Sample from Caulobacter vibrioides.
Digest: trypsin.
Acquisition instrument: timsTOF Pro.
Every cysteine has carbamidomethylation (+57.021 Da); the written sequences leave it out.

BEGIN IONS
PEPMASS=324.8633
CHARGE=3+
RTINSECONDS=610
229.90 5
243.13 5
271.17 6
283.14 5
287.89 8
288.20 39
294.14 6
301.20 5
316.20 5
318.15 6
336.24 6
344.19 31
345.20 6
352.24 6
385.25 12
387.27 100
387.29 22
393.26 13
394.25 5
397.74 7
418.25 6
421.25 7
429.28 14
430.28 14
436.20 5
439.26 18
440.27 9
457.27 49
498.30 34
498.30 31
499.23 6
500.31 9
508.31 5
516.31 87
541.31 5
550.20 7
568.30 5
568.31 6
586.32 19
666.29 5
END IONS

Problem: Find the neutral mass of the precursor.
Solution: 971.568 Da, calculated as (m/z − 1.00728) × 3.

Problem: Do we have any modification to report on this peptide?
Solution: No modification to report.

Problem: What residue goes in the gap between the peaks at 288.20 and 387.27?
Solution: The gap comes to 99.07. The residue that fits is valine (V), residue mass 99.07.

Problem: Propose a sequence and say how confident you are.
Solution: KGGTLEVIR, 0.95

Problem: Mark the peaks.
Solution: 387.27: y_3, 516.31: y_4, 457.27: b_5, 288.20: y_2, 498.30: y_4-18, 344.19: b_4, 586.32: b_6, 429.28: a_5, 568.31: b_6-18, 271.17: y_2-17, 243.13: int. LE, 316.20: a_4

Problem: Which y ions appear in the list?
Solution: y2, y3 and y4.